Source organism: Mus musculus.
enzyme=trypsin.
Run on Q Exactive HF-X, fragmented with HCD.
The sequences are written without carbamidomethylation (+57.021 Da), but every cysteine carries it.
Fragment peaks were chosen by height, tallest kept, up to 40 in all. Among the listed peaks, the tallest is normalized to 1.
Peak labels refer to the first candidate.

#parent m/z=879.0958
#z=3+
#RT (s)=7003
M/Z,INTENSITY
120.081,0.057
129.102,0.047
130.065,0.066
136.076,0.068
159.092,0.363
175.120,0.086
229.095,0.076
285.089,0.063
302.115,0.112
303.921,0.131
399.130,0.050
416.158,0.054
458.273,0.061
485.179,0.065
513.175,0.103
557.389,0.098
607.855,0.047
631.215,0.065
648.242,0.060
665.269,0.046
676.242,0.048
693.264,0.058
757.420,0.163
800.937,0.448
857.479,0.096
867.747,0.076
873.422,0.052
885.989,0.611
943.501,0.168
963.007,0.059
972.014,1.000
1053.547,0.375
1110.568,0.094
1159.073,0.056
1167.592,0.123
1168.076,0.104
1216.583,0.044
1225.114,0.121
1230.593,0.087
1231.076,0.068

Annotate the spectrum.
175.120 [y1], 557.389 [y4], 458.273 [y8²⁺], 607.855 [y10²⁺], 757.420 [y13²⁺], 800.937 [y14²⁺], 857.479 [y15²⁺], 885.989 [y16²⁺], 943.501 [y17²⁺], 972.014 [y18²⁺], 1053.547 [y19²⁺], 1110.568 [y20²⁺], 1167.592 [y21²⁺], 302.115 [b2], 416.158 [b3], 693.264 [b5], 1231.076 [b22²⁺], 963.007 [y18-H2O²⁺], 1159.073 [y21-NH3²⁺], 1216.583 [y22-NH3²⁺], 399.130 [b3-NH3], 513.175 [b4-NH3], 676.242 [b5-NH3], 665.269 [a5], 873.422 [precursor-NH3³⁺], 229.095 [internal NN], 136.076 [immonium Y], 159.092 [immonium W]

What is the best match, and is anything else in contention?
WDNNYGDGISPMAWIGSVDILRR, confident, 99%

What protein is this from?
Protein-glutamine gamma-glutamyltransferase 2 (Tgm2, P21981), residues 241 to 263.